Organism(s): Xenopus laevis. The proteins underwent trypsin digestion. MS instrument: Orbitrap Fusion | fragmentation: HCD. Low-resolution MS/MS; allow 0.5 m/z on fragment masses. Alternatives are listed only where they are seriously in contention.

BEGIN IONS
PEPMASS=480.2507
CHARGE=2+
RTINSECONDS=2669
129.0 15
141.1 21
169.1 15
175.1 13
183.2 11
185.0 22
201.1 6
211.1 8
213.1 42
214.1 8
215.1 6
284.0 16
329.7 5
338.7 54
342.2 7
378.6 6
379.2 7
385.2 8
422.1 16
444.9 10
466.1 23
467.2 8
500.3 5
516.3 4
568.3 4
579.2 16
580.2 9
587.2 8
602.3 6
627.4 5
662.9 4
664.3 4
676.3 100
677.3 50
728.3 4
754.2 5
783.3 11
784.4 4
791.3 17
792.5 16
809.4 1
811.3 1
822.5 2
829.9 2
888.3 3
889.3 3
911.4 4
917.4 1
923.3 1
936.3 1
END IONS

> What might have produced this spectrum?
APDPLSGFR
Confidence in the match: 99%

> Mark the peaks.
676.3 (y6), 338.7 (y6^2+), 677.3 (y6 M+1), 466.1 (y4), 141.1 (a2), 791.3 (y7), 579.2 (y5), 284.0 (b3), 169.1 (b2), 175.1 (y1), 444.9 (y8^2+), 467.2 (y4 M+1), 379.2 (y3), 329.7 (y6-H2O^2+), 888.3 (y8)

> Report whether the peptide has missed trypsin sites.
Missed cleavages: none.

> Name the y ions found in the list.
y1, y3, y4, y5, y6, y7 and y8.